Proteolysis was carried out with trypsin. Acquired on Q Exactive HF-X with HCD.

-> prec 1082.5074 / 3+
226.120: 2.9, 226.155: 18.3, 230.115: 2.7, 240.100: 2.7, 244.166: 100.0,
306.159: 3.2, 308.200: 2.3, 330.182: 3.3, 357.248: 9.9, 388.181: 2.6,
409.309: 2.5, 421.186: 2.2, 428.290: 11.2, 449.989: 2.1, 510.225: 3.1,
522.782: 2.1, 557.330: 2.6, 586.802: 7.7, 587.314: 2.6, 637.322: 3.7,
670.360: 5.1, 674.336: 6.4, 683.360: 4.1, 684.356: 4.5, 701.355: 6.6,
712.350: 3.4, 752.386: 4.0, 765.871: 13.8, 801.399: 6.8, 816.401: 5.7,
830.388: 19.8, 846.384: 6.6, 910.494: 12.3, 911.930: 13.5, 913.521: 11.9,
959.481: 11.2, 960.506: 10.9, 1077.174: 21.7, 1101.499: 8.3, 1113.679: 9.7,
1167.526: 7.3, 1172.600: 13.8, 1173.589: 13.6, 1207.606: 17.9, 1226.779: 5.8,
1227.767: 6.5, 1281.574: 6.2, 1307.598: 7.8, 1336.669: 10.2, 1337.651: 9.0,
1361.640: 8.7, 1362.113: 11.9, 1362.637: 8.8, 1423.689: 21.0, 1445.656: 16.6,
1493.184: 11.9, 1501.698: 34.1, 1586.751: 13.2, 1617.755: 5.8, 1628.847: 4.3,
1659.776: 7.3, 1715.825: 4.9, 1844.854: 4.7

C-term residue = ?
K, that is, lysine.

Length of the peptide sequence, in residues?
Number of residues: 27.

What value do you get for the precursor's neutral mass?
(m/z − 1.00728) × 3 = 3244.500 Da.

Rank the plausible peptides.
KGPLGRWDFDTQEEYSEYMNNKEALPK (confidence 99%)

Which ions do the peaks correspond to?
226.155 [y2-H2O+], 230.115 [internal-TQ], 244.166 [y2+], 357.248 [y3+], 428.290 [y4+], 522.782 [y9++], 557.330 [y5+], 586.802 [b10++], 637.322 [b11++], 701.355 [b12++], 712.350 [y12++], 765.871 [b13++], 830.388 [b14++], 910.494 [b8+], 911.930 [b15++], 913.521 [y8+], 1101.499 [b18++], 1172.600 [b10+], 1207.606 [y10+], 1336.669 [y11+], 1423.689 [y12+], 1493.184 [b25-NH3++], 1501.698 [b25++], 1586.751 [y13+], 1659.776 [b14+], 1715.825 [y14+], 1844.854 [y15+]

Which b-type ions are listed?
b8, b10, b11, b12, b13, b14, b15, b18 and b25.

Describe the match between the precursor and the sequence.
The calculated m/z comes out at 1082.5118, for an error of -4.1 ppm.